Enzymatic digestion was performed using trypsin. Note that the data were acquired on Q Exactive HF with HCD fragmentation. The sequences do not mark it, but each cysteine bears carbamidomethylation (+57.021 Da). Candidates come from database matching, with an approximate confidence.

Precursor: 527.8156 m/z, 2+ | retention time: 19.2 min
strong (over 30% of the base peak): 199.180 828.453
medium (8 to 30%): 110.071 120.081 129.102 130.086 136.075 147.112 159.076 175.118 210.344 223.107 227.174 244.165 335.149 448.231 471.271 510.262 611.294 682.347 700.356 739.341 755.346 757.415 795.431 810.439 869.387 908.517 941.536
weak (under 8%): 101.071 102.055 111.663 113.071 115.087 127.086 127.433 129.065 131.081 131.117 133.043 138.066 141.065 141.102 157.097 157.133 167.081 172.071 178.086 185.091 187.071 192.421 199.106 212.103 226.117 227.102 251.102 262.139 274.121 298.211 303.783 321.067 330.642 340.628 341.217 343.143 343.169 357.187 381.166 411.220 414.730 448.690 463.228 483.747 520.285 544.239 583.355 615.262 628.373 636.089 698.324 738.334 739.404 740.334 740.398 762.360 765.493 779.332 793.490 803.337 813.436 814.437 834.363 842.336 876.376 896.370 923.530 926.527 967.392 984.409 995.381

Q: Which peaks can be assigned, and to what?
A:
102.055  immonium E
129.102  y1-H2O+
130.086  y1-NH3+
147.112  y1+
199.180  a2+
227.174  b2+
262.139  y2+
298.211  b3+
357.187  AER internal
414.730  y7++
471.271  y8++
583.355  b5+
628.373  y5+
739.404  y6-H2O+
757.415  y6+
765.493  a7+
793.490  b7+
810.439  y7-H2O+
828.453  y7+
908.517  b8+
923.530  y8-H2O+
941.536  y8+

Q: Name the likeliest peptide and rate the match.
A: LLAERPLDK
Confidence: 99%

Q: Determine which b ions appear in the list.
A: b2, b3, b5, b7 and b8.

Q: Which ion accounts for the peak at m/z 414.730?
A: The peak at m/z 414.730 comes from y7++, that is, the last 7 residues (AERPLDK), charge 2+.

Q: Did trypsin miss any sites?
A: Zero.